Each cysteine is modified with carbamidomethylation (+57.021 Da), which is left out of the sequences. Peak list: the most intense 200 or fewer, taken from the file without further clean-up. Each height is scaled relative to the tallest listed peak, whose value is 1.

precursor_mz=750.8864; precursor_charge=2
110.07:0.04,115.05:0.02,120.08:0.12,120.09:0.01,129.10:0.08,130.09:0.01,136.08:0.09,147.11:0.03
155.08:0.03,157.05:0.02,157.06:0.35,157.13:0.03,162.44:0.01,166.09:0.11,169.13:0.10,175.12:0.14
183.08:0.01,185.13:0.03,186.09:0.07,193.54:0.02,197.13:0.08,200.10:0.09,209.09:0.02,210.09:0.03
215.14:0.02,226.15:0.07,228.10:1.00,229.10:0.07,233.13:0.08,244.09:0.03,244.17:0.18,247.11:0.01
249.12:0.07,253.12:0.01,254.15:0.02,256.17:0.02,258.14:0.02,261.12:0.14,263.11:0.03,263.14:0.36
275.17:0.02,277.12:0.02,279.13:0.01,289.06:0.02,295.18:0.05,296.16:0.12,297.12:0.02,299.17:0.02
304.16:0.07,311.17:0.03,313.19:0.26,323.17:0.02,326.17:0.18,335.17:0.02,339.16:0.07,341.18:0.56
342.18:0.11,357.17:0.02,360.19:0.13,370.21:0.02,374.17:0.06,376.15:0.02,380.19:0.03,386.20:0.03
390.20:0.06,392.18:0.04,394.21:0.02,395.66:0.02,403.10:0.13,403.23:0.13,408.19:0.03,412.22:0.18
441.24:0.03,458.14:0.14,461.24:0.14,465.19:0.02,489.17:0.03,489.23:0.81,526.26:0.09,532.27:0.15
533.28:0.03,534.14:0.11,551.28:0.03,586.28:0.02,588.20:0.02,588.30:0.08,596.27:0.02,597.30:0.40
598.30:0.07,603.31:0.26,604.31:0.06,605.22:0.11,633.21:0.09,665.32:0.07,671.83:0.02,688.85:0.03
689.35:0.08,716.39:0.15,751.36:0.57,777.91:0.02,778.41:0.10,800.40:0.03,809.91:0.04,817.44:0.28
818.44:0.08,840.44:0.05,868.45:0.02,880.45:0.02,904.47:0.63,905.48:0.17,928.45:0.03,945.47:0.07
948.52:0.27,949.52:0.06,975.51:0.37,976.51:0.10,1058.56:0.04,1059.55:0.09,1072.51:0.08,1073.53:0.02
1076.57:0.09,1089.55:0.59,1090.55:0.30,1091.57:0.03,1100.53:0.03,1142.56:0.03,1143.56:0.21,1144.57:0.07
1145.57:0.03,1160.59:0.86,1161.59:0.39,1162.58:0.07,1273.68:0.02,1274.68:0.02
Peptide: (ac)-NAIANASTLAEVER
Confidence in the match: very strong
Modified residues: acetylation on the N-terminus
Molecular formula: C62H105N19O24
Calculated mass: 1499.7580 Da
Precursor mass error: +0.2 ppm
Explained intensity: 58%
Cleavages seen: 13 of 13
Source protein: U2 small nuclear ribonucleoprotein A' (SNRPA1, P09661)
Residues: 206-219
Neutral mass: 1499.758 Da
Stretches of unproven order: none
Ions assigned: 175.12 is y1+, 304.16 is y2+, 403.23 is y3+, 532.27 is y4+, 603.31 is y5+, 716.39 is y6+, 817.44 is y7+, 904.47 is y8+, 975.51 is y9+, 1089.55 is y10+, 1160.59 is y11+, 1273.68 is y12+, 157.06 is b1+, 228.10 is b2+, 341.18 is b3+, 412.22 is b4+, 526.26 is b5+, 597.30 is b6+, 386.20 is y3-NH3+, 586.28 is y5-NH3+, 1143.56 is y11-NH3+, 210.09 is b2-H2O+, 323.17 is b3-H2O+, 394.21 is b4-H2O+, 880.45 is b9-H2O+, 200.10 is a2+, 313.19 is a3+, 157.13 is int AI-CO, 185.13 is int AI, 186.09 is int AN, 197.13 is int TL-H2O, 215.14 is int TL, 256.17 is int AIA, 299.17 is int IAN, 370.21 is int AIAN, 229.10 is b2+ isotope, 342.18 is b3+ isotope, 533.28 is y4+ isotope, 598.30 is b6+ isotope, 604.31 is y5+ isotope, 818.44 is y7+ isotope, 905.48 is y8+ isotope, 976.51 is y9+ isotope, 1090.55 is y10+ isotope, 1144.57 is y11-NH3+ isotope, 1145.57 is y11-NH3+ 2nd isotope, 1161.59 is y11+ isotope, 1274.68 is y12+ isotope

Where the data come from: Species: Homo sapiens. The enzyme used for digestion was trypsin. Precursor fragmentation: HCD.